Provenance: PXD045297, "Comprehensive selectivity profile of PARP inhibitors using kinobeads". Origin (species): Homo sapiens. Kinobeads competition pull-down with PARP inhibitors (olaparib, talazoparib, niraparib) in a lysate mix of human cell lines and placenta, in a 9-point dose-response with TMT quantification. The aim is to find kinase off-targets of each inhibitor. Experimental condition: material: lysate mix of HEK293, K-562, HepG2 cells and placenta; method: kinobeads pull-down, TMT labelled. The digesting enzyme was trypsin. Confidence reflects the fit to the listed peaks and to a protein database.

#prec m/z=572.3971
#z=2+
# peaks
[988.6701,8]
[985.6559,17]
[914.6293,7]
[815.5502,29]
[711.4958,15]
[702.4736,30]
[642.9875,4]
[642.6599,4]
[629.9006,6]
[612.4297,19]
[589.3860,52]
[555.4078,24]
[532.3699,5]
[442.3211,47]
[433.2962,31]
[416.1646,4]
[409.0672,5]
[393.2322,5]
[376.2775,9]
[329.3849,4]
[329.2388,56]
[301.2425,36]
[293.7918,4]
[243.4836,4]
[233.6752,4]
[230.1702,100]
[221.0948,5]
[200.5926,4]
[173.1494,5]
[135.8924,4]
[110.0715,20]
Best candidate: (+229.16)-VLIGVGK(+229.16)
Conf.: confident, 99%
Mods: a TMT 6/10/11-plex tag on the N-terminus and a TMT 6/10/11-plex tag on K7
Calculated mass: 1142.7793 Da
Mass error: +0.3 ppm
Cleavages seen: 6 of 6
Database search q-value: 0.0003
Species: Homo sapiens
Neutral mass: 1142.780 Da
Identified fragments: 230.17 -> tag ion | 301.24 -> a1 | 329.24 -> b1 | 376.28 -> y1 | 433.30 -> y2 | 442.32 -> b2 | 532.37 -> y3 | 555.41 -> b3 | 589.39 -> y4 | 612.43 -> b4 | 702.47 -> y5 | 711.50 -> b5 | 815.55 -> y6